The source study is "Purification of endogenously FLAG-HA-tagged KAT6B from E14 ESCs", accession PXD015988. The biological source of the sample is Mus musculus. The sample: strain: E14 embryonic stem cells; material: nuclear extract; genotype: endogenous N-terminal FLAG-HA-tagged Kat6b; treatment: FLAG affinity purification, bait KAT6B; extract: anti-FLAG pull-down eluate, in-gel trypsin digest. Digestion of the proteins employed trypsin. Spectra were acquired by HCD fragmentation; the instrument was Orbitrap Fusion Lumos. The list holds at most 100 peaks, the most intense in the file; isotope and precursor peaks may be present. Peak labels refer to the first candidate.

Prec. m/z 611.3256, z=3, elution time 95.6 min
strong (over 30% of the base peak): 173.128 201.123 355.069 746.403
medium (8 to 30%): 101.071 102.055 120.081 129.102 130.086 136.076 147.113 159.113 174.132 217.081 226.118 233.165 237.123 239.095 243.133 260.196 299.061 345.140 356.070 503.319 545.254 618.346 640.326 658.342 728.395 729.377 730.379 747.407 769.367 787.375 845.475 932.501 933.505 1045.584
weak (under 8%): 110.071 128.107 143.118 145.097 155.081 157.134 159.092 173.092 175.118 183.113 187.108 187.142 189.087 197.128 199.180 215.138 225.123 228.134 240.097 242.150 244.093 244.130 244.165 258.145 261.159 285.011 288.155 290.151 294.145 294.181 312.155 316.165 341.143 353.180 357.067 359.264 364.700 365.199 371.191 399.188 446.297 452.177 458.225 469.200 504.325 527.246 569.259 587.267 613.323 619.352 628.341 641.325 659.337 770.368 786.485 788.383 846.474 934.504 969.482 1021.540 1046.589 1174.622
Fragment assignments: 147.113 [y1], 260.196 [y2], 359.264 [y3], 446.297 [y4], 503.319 [y5], 618.346 [y6], 746.403 [y7], 845.475 [y8], 932.501 [y9], 1045.584 [y10], 1174.622 [y11], 201.123 [b2], 288.155 [b3], 545.254 [b5], 658.342 [b6], 787.375 [b7], 129.102 [y1-18], 130.086 [y1-17], 215.138 [y4-17^2+], 728.395 [y7-18], 729.377 [y7-17], 364.700 [y7-18^2+], 183.113 [b2-18], 399.188 [b4-18], 527.246 [b5-18], 640.326 [b6-18], 769.367 [b7-18], 969.482 [b9-18], 173.128 [a2], 159.113 [int. VS-28], 187.108 [int. VS], 189.087 [int. SE-28], 217.081 [int. SE], 225.123 [int. LE-18], 226.118 [int. GSV-18], 228.134 [int. VQ], 242.150 [int. QL], 243.133 [int. LE], 244.093 [int. QD], 244.130 [int. GSV], 345.140 [int. SEQ], 353.180 [int. EQL-18], 371.191 [int. EQL], 458.225 [int. SEQL], 101.071 [immonium Q], 102.055 [immonium E], 174.132 [a2 isotope], 365.199 [y7-18^2+ isotope], 504.325 [y5 isotope], 619.352 [y6 isotope], 641.325 [b6-18 isotope], 730.379 [y7-17 isotope], 747.407 [y7 isotope], 770.368 [b7-18 isotope], 788.383 [b7 isotope], 846.474 [y8 isotope], 933.505 [y9 isotope], 934.504 [y9 2nd isotope], 1046.589 [y10 isotope]
Leading candidate: TVSEQLELSVQDGSVLK
Certainty: near certain, 99%
PTMs: none
Calculated monoisotopic mass: 1830.9575 Da
Precursor error: -1.4 ppm
Intensity explained: 72%
Backbone bonds with an ion: 14 of 16
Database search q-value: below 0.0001
Protein: Histone acetyltransferase KAT6B (Kat6b, Q8BRB7)
Position in protein: 46-62